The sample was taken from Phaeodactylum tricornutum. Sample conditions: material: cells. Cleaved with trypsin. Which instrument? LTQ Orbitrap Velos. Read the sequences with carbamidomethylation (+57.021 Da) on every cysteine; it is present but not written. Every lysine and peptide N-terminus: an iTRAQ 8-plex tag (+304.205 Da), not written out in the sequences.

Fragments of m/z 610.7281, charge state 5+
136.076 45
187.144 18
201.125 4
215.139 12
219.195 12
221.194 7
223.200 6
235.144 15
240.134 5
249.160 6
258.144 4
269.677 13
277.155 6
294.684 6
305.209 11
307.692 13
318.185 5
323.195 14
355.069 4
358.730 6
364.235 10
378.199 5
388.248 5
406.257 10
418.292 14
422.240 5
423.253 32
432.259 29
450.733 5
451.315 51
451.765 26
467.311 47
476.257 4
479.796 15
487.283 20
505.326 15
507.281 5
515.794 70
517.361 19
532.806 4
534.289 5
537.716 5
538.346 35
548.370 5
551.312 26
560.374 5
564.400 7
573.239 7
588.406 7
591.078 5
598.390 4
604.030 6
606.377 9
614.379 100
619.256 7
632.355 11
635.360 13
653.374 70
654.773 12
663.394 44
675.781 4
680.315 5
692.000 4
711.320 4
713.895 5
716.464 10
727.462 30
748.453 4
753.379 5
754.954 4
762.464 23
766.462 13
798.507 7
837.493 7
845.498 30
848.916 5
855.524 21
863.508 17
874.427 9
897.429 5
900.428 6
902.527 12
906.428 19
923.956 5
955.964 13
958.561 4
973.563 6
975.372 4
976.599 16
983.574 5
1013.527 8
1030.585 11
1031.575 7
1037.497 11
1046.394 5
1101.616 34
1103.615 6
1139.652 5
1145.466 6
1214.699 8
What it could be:
#1 TVTGVTLYVDNGLHSM[Oxidation]GM[Oxidation]ALDSK, very likely
Mods: oxidation on M16 and oxidation on M18
Molecular formula: C117[13C]14H217N33[15N]2O43S2
Theoretical neutral mass: 3048.5721 Da
Intensity explained: 37%
Bond coverage: 15 of 22
Protein match: Enoyl-[acyl-carrier-protein] reductase (NADH) (PTTT1_LOCUS28402, A0A8J9S8F9)
Taxon: Phaeodactylum tricornutum
Order not shown by the fragments: N11-M18
Interpreted peaks: 653.374 is y3, 451.315 is y1, 136.076 is imm Y, 663.394 is b4, 538.346 is y2, 845.498 is b6-H2O, 762.464 is b5, 906.428 is y14^2, 863.508 is b6, 976.599 is b7, 505.326 is b2, 955.964 is y15^2, 766.462 is y4, 269.677 is y2^2, 635.360 is y3-H2O, 1037.497 is y16^2, 305.209 is intact tag, 406.257 is b1, 606.377 is b3, 874.427 is y14-CH4SO^2, 837.493 is y5, 848.916 is y13^2, 897.429 is y14-H2O^2, 378.199 is internal TLY, 318.185 is y3-H2O^2, 240.134 is internal VTG-H2O, 1139.652 is b8, 748.453 is y4-H2O, 258.144 is internal VTG, 692.000 is y16^3